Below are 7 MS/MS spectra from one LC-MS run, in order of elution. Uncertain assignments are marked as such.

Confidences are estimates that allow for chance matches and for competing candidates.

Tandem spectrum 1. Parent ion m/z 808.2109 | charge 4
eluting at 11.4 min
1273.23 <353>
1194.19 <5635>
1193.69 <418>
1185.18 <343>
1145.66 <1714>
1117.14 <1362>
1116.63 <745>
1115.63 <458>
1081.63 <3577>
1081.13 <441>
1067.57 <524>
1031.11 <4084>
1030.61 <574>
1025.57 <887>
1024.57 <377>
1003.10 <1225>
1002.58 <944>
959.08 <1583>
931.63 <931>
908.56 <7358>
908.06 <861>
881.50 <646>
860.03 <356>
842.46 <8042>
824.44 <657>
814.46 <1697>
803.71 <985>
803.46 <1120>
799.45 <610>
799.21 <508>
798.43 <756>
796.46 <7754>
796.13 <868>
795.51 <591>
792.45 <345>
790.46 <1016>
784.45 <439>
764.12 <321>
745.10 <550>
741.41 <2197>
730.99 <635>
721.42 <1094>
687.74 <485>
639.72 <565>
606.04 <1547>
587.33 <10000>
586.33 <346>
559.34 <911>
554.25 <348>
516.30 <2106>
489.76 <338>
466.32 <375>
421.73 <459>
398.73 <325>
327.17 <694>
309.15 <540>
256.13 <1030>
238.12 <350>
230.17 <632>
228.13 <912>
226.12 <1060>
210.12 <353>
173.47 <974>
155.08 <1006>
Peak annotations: 931.63 is y4, 466.32 is y4^2, 730.99 is y7^2, 795.51 is y8^2, 860.03 is y9^2, 908.56 is y10^2, 606.04 is y10^3, 959.08 is y11^2, 639.72 is y11^3, 1031.11 is y13^2, 687.74 is y13^3, 1081.63 is y14^2, 721.42 is y14^3, 1117.14 is y15^2, 745.10 is y15^3, 1145.66 is y16^2, 764.12 is y16^3, 1194.19 is y17^2, 796.46 is y17^3, 1273.23 is y19^2, 881.50 is y20^3, 516.30 is b4, 587.33 is b5, 741.41 is b7, 842.46 is b8, 1067.57 is b11, 1185.18 is y17-H2O^2, 824.44 is b8-H2O, 559.34 is a5, 814.46 is a8, 803.46 is parent-H2O^4, 803.71 is parent-NH3^4, 155.08 is internal PG, 226.12 is internal APG, 238.12 is internal PGT-H2O, 256.13 is internal PGT, 327.17 is internal SAAP, 230.17 is intact tag
First choice: (tmt)-AGSAAPGTPGATGSTPEETK(tmt)APTK(tmt)K(tmt) with an M+1 precursor
Chance of being right: 99%
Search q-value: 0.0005
Observed mass: 3228.814 Da (M+1 peak)

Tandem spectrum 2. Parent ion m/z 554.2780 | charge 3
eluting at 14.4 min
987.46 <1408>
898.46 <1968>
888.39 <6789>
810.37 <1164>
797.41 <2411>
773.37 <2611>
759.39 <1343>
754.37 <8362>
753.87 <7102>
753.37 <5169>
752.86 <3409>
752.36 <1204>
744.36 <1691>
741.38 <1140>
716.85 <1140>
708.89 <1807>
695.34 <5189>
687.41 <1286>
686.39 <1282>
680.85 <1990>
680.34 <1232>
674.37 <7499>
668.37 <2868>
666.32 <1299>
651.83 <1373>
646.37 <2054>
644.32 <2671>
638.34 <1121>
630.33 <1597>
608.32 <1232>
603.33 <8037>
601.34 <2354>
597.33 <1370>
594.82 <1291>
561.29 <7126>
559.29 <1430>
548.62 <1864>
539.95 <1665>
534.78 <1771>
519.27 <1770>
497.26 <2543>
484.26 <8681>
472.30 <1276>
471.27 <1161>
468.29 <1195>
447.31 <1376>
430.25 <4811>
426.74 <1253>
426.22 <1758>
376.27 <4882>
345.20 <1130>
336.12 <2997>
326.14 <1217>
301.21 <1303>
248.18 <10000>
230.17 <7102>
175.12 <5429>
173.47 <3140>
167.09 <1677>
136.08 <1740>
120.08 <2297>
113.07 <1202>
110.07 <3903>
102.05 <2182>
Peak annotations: 175.12 is y1, 426.22 is y3, 497.26 is y4, 644.32 is y5, 773.37 is y6, 888.39 is y7, 987.46 is y8, 301.21 is b1, 603.33 is b4, 674.37 is b5, 471.27 is b3-H2O, 646.37 is a5, 102.05 is imm E, 110.07 is imm H, 120.08 is imm F, 230.17 is intact tag
First choice: (tmt)-ATSNAVDEFAH(cam)GR
Chance of being right: 75%
Next best: anything else (25%)
Observed mass: 1659.812 Da

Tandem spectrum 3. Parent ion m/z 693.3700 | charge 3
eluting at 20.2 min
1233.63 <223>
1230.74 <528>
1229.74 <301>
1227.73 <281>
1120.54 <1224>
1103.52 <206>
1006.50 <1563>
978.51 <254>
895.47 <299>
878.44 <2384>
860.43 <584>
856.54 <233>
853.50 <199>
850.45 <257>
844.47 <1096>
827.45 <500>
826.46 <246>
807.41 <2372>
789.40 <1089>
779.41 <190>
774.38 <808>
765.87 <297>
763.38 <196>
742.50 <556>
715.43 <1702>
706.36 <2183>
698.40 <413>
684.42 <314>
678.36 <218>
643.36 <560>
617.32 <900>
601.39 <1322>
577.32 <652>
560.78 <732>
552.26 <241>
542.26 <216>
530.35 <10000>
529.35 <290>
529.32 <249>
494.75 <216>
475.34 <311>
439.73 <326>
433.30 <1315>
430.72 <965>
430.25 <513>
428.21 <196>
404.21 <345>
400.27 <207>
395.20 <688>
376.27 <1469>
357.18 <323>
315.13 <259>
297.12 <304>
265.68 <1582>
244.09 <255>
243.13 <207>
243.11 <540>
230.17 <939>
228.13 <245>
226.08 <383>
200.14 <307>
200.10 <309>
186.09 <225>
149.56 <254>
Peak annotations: 376.27 is y1, 433.30 is y2, 530.35 is y3, 265.68 is y3^2, 601.39 is y4, 715.43 is y5, 844.47 is y6, 430.25 is b2, 577.32 is b3, 706.36 is b4, 807.41 is b5, 878.44 is b6, 1006.50 is b7, 1120.54 is b8, 1233.63 is b9, 698.40 is y5-NH3, 826.46 is y6-H2O, 827.45 is y6-NH3, 789.40 is b5-H2O, 860.43 is b6-H2O, 1103.52 is b8-NH3, 678.36 is a4, 779.41 is a5, 850.45 is a6, 978.51 is a7, 186.09 is internal NA, 200.10 is internal AQ, 200.14 is internal NL-CO, 226.08 is internal EN-H2O, 228.13 is internal NL, 243.11 is internal QN, 243.13 is internal LE, 244.09 is internal EN, 297.12 is internal ENA-H2O, 315.13 is internal ENA, 357.18 is internal NLE, 428.21 is internal LENA, 230.17 is intact tag
First choice: (tmt)-AEFETAQNLENAPGK(tmt) with an M+1 precursor
Chance of being right: 99%
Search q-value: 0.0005
Observed mass: 2077.088 Da (M+1 peak)

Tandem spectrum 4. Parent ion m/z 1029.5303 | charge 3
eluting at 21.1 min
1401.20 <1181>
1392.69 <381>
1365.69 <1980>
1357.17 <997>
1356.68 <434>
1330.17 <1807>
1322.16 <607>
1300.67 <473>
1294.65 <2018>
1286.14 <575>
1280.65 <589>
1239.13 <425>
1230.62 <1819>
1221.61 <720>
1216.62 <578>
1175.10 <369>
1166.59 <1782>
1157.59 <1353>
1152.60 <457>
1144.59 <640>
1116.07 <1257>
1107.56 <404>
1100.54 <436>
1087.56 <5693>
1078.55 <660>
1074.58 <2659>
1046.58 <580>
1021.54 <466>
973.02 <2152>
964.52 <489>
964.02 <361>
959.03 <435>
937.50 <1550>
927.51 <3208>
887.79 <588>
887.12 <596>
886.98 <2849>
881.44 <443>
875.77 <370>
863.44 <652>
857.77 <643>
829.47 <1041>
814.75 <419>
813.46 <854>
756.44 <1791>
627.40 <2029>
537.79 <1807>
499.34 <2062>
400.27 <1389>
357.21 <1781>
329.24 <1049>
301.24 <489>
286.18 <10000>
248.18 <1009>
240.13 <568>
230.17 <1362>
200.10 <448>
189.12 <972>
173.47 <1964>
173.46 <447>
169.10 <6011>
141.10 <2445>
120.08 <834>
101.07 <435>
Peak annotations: 189.12 is y2, 286.18 is y3, 357.21 is y4, 329.24 is b1, 400.27 is b2, 499.34 is b3, 627.40 is b4, 756.44 is b5, 813.46 is b6, 927.51 is b7, 1074.58 is b8, 1300.67 is b10, 829.47 is b11^2, 886.98 is b12^2, 937.50 is b13^2, 973.02 is b14^2, 1087.56 is b16^2, 1116.07 is b17^2, 1166.59 is b18^2, 1230.62 is b19^2, 1294.65 is b20^2, 1330.17 is b21^2, 1365.69 is b22^2, 1401.20 is b23^2, 964.02 is b14-H2O^2, 964.52 is b14-NH3^2, 1021.54 is b15-NH3^2, 1078.55 is b16-H2O^2, 1107.56 is b17-NH3^2, 1157.59 is b18-H2O^2, 1221.61 is b19-H2O^2, 1286.14 is b20-NH3^2, 1356.68 is b22-H2O^2, 1357.17 is b22-NH3^2, 1392.69 is b23-NH3^2, 301.24 is a1, 1046.58 is a8, 141.10 is internal AP-CO, 169.10 is internal AP, 200.10 is internal QA, 240.13 is internal AAP, 101.07 is imm Q, 120.08 is imm F, 230.17 is intact tag
First choice: (tmt)-VAVQEGNFPEK(tmt)DTANN(deam)GTQQAAAPAV
Chance of being right: 90%
Next best: (tmt)-VAVQEGNFPEK(tmt)DTAN(deam)NGTQQAAAPAV (10%)
The peaks do not settle the modification site.
Precursor mass error: -1.0 ppm
Observed mass: 3085.569 Da

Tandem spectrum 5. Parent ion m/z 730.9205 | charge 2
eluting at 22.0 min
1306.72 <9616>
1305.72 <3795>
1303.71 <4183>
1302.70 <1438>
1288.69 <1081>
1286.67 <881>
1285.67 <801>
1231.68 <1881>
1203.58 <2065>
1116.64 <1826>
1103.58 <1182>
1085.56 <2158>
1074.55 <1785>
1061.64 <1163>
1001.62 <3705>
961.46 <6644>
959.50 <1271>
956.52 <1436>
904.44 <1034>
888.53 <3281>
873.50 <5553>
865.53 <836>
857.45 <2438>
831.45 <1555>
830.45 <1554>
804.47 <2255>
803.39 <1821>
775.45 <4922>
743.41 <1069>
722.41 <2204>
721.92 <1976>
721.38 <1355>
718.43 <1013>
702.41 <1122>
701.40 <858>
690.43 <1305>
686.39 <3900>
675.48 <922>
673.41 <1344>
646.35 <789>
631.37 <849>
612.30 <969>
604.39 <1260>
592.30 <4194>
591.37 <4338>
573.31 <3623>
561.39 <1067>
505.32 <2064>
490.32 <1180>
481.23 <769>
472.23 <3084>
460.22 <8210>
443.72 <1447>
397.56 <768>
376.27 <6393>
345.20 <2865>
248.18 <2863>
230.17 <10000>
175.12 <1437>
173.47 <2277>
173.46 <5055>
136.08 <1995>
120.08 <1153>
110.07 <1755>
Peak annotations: 376.27 is y1, 505.32 is y2, 604.39 is y3, 718.43 is y4, 775.45 is y5, 888.53 is y6, 1001.62 is y7, 1116.64 is y8, 345.20 is b1, 460.22 is b2, 573.31 is b3, 686.39 is b4, 743.41 is b5, 857.45 is b6, 956.52 is b7, 1085.56 is b8, 701.40 is y4-NH3, 721.92 is parent-H2O^2, 230.17 is intact tag
First choice: (tmt)-N(deam)DILGNVEK(tmt)
Chance of being right: 99%
Precursor mass error: -1.6 ppm
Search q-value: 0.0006
Observed mass: 1459.826 Da

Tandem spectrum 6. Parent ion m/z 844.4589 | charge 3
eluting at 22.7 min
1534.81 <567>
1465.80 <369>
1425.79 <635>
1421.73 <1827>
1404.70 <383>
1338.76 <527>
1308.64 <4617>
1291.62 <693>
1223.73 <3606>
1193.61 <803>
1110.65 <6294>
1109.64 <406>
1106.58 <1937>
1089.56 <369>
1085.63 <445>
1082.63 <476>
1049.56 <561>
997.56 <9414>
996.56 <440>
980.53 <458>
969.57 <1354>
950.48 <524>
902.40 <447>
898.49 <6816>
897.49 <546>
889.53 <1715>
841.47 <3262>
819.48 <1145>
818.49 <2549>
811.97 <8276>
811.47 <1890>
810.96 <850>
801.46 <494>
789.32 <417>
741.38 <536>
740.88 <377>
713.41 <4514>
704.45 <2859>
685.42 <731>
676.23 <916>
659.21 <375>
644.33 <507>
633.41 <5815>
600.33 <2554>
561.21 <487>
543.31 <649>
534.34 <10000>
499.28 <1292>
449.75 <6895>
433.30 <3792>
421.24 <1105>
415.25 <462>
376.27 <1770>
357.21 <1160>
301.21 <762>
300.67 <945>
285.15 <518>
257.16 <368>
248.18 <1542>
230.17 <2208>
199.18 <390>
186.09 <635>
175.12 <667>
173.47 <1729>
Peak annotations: 376.27 is y1, 433.30 is y2, 534.34 is y3, 633.41 is y4, 704.45 is y5, 818.49 is y6, 889.53 is y7, 1049.56 is y8, 1106.58 is y9, 1193.61 is y10, 1308.64 is y11, 1421.73 is y12, 1534.81 is y13, 301.21 is b1, 415.25 is b2, 543.31 is b3, 600.33 is b4, 713.41 is b5, 841.47 is b6, 898.49 is b7, 997.56 is b8, 1110.65 is b9, 1223.73 is b10, 1338.76 is b11, 1425.79 is b12, 801.46 is y6-NH3, 1089.56 is y9-NH3, 1291.62 is y11-NH3, 1404.70 is y12-NH3, 980.53 is b8-NH3, 685.42 is a5, 969.57 is a8, 186.09 is internal QG, 285.15 is internal QGV, 230.17 is intact tag
First choice: (tmt)-ANQGIQGVIIN(deam)SGC(cam)ANAVTGK(tmt)
Chance of being right: 99%
Precursor mass error: -1.2 ppm
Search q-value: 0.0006
Observed mass: 2530.355 Da

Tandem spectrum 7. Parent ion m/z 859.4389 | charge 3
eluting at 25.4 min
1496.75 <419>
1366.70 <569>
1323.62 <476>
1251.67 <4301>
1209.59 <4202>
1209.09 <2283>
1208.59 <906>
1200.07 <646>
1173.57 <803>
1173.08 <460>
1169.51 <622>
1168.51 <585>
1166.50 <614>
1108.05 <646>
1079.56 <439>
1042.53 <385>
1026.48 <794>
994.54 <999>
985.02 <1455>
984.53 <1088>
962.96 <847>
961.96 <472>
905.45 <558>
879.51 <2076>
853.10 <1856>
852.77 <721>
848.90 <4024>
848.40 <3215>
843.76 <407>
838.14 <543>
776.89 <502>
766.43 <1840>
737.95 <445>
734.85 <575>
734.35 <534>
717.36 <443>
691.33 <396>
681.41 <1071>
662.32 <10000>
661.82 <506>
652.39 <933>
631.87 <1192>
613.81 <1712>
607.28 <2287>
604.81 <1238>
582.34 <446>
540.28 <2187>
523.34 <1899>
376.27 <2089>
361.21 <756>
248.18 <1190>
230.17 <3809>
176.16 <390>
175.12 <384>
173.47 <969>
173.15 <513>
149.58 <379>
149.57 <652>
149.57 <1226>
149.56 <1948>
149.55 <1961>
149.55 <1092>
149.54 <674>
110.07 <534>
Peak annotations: 376.27 is y1, 523.34 is y2, 652.39 is y3, 766.43 is y4, 879.51 is y5, 994.54 is y6, 1251.67 is y9, 1366.70 is y10, 984.53 is y13^2, 361.21 is b1, 607.28 is b3, 1079.56 is b5, 540.28 is b5^2, 1208.59 is b6, 604.81 is b6^2, 1323.62 is b7, 662.32 is b7^2, 734.35 is b9^2, 848.40 is b11^2, 961.96 is b13^2, 1026.48 is b14^2, 852.77 is parent-H2O^3, 853.10 is parent-NH3^3, 717.36 is internal DK(tmt)DE, 230.17 is intact tag, 734.85 is b9^2+i, 848.90 is b11^2+i, 985.02 is y13^2+i, 1209.59 is b6+i
First choice: (tmt)-MMDK(tmt)DEN(deam)GSLDINEFK(tmt) with an M+2 precursor
Chance of being right: 90%
Observed mass: 2575.295 Da (M+2 peak)

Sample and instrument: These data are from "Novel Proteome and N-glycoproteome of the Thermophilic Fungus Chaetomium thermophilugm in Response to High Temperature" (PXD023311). Sample species: Thermochaetoides thermophila. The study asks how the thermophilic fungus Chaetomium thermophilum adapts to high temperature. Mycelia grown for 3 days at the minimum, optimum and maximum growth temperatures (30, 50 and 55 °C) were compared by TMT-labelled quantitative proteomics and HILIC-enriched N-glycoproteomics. Sample conditions: strain: CGMCC 3.17990; material: mycelium; medium: CCM medium; time: 3 days growth; temperature: 30, 50 and 55 °C mixed in one TMT set; fraction: 8. The peptides result from digestion with trypsin. Spectra were acquired by HCD fragmentation; the instrument was Q Exactive Plus.